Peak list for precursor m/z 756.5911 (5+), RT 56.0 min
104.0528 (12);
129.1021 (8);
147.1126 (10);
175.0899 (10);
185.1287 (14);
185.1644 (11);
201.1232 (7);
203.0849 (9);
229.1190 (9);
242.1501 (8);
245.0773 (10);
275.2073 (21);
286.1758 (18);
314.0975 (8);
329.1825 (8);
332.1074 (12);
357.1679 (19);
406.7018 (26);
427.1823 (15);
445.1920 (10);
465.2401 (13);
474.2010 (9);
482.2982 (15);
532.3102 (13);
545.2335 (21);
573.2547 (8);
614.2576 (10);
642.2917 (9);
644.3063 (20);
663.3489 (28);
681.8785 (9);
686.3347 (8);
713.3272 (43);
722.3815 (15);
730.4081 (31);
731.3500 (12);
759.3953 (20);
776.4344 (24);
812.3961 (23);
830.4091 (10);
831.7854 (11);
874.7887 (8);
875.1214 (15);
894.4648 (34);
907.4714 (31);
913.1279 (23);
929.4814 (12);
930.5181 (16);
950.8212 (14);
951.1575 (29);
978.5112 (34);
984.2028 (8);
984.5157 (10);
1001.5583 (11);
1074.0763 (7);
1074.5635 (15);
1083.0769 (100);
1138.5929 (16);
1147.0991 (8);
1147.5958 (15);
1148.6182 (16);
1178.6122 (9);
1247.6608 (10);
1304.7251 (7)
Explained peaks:
mz,ion
104.0528,imm(M)
129.1021,y1-H2O
147.1126,y1
175.0899,a2
201.1232,SL internal
203.0849,b2
229.1190,LD internal
242.1501,LQ internal
245.0773,DE internal
275.2073,y2
314.0975,DES-H2O internal
329.1825,SLQ internal
332.1074,DES internal
445.1920,LDES internal
474.2010,b5
545.2335,b6
644.3063,b7
713.3272,b8-H2O
722.3815,y19³⁺
730.4081,y6
731.3500,b8
812.3961,b9-H2O
830.4091,b9
831.7854,y22³⁺
874.7887,y23³⁺
875.1214,y23³⁺ isotope
913.1279,y24³⁺
929.4814,b10
930.5181,y8
950.8212,y25³⁺
951.1575,y25³⁺ isotope
1001.5583,y9
1074.0763,y19-H2O²⁺
1074.5635,y19-NH3²⁺
1083.0769,y19²⁺
1138.5929,y20-NH3²⁺
1147.0991,y20²⁺
1147.5958,y20²⁺ isotope
1148.6182,y10
1304.7251,y12
Candidate peptides:
  MAEAAAVSVVLDESLQPFMEKIDGVFASLPDKDKK (confident, 99%)
Calculated mass: 3777.9209 Da
Precursor error: -0.5 ppm
Explained intensity: 62%
Bond coverage: 19 of 34
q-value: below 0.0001
Protein: Uncharacterized protein (Amuc_0476, B2UNU4)
Taxon: Akkermansia muciniphila
Measured neutral mass: 3777.919 Da
Residues the ladder does not order: M1-A2, E3-A5, S14-L15, P17-D23, G24-V25, S28-L29, P30-D33
Another precursor seems to contribute: AITPVPGGVGPMTIAMLMANTVK (3+, m/z 757.08): b2 185.1287, b3 286.1758, b5 482.2982, y5 532.3102, y6 663.3489, y7 776.4344, y8 907.4714, y9 978.5112

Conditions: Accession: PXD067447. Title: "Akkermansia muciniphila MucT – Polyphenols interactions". This sample is of Akkermansia muciniphila ATCC BAA-835 origin. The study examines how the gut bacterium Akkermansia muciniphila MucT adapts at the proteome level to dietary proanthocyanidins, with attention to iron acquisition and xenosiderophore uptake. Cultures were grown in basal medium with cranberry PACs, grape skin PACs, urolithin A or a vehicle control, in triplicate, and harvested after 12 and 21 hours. Sample conditions: strain: MucT (ATCC BAA-835); material: cells; medium: basal medium; treatment: vehicle control; time: 21 h. Proteins were subjected to digestion with trypsin. Fragmentation: HCD; instrument: Orbitrap Exploris 480.